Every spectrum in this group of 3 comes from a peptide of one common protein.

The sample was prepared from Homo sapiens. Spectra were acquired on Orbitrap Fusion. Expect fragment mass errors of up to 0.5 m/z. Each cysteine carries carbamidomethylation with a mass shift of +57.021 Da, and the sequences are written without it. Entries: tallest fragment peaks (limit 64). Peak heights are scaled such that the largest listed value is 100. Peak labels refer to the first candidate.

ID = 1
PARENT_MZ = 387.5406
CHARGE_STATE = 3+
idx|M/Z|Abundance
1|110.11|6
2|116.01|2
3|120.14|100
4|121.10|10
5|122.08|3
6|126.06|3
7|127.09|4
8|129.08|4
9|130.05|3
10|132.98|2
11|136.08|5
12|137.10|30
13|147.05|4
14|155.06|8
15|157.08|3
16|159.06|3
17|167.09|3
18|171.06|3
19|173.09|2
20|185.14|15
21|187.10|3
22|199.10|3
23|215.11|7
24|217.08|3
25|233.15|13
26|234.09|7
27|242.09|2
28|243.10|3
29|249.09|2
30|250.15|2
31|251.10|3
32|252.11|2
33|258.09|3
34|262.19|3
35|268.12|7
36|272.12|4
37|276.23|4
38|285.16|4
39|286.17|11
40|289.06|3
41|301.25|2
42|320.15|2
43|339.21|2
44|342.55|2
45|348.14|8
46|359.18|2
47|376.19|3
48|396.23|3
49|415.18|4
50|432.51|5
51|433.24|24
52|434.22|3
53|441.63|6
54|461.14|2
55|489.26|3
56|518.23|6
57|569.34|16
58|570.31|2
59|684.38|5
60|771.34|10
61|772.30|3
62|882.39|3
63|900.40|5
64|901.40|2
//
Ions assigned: y1 +R[Label:13C(6)15N(4)] 185.14, y2 +T 286.17, y3 +F 433.24, y4 +K[Label:13C(6)15N(2)] 569.34, y4^2+ 285.16, y5 +D 684.38, y6 +S 771.34, y7 +E 900.40, y1-H2O 167.09, y2-H2O 268.12, y3-H2O 415.18, a2 233.15, imm(F) 120.14, y3 isotope 434.22, y4 isotope 570.31, y6 isotope 772.30, y7 isotope 901.40
Suggested sequence: FIESDK[Label:13C(6)15N(2)]FTR[Label:13C(6)15N(4)]
Estimated confidence: near certain

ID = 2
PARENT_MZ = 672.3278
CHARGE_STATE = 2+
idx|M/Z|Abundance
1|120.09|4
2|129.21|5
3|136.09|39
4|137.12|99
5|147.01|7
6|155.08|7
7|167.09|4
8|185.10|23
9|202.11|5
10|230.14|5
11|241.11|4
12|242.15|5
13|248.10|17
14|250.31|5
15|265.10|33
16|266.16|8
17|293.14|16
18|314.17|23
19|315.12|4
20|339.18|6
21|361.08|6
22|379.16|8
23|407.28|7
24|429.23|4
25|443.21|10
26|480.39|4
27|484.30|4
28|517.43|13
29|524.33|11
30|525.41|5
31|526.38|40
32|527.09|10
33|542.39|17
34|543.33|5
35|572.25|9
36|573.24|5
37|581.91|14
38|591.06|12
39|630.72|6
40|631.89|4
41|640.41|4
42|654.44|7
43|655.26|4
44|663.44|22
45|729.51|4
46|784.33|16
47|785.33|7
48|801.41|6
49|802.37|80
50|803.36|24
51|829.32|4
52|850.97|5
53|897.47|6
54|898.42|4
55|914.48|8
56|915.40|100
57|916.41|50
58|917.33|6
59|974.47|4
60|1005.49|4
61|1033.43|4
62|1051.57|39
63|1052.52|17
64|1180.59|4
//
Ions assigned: y1 +R[Label:13C(6)15N(4)] 185.10, y2 +E 314.17, y3 +E 443.21, y4 +E 572.25, y6 +ET 802.37, y7 +L 915.40, y8 +K[Label:13C(6)15N(2)] 1051.57, y8^2+ 526.38, y9 +E 1180.59, y9^2+ 591.06, b2 +YE 293.14, b3 +K[Label:13C(6)15N(2)] 429.23, b4 +L 542.39, y1-H2O 167.09, y6-H2O 784.33, y7-H2O 897.47, y8-H2O 1033.43, y8-H2O^2+ 517.43, y9-H2O^2+ 581.91, b4-H2O 524.33, b5-NH3 654.44, a2 265.10, parent-H2O^2+ 663.44, b4 isotope 543.33, y6 isotope 803.36, y7 isotope 916.41, y8 isotope 1052.52
Suggested sequence: YEK[Label:13C(6)15N(2)]LETEEER[Label:13C(6)15N(4)]
Estimated confidence: near certain

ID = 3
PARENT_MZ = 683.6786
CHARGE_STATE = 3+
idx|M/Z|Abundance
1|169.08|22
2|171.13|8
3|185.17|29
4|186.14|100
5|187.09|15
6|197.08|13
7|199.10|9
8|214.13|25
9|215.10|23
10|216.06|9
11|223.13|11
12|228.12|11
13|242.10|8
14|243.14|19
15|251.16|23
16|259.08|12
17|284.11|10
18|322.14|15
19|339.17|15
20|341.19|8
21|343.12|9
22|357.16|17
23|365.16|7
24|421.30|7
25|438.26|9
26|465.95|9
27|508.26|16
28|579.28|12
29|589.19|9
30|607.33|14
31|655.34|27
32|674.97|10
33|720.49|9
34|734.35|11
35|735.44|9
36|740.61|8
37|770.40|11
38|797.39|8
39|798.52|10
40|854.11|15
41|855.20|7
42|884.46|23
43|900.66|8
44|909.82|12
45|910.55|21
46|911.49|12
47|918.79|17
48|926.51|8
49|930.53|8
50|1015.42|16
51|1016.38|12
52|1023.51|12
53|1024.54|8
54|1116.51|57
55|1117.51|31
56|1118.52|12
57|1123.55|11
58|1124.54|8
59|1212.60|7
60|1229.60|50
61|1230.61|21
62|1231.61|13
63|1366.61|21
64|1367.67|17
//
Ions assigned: y1 +R[Label:13C(6)15N(4)] 185.17, y2 +H 322.14, y3 +V 421.30, y4 +S 508.26, y5 +F 655.34, y6 +D 770.40, y7 +N 884.46, y8 +M 1015.42, y8^3+ 339.17, y9 +T 1116.51, y10 +L 1229.60, y11 +H 1366.61, y12^2+ +I 740.61, y13^2+ +N 797.39, y14^2+ +L 854.11, y15^2+ +E 918.79, b2 +NV 214.13, b3 +E 343.12, y10-NH3 1212.60, y11-H2O^2+ 674.97, b2-NH3 197.08, b4-H2O 438.26, a2 186.14, y8 isotope 1016.38, y9 isotope 1117.51, y10 isotope 1230.61, y11 isotope 1367.67
Suggested sequence: NVELNIHLTMNDFSVHR[Label:13C(6)15N(4)]
Estimated confidence: near certain

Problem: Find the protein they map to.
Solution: Beta-adrenergic receptor kinase 1 (GRK2, P25098).

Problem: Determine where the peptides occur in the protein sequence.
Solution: YEKLETEEER (92-101), FIESDKFTR (165-173), NVELNIHLTMNDFSVHR (179-195).

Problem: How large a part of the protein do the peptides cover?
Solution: Sequence coverage: 36/689 residues, 5%.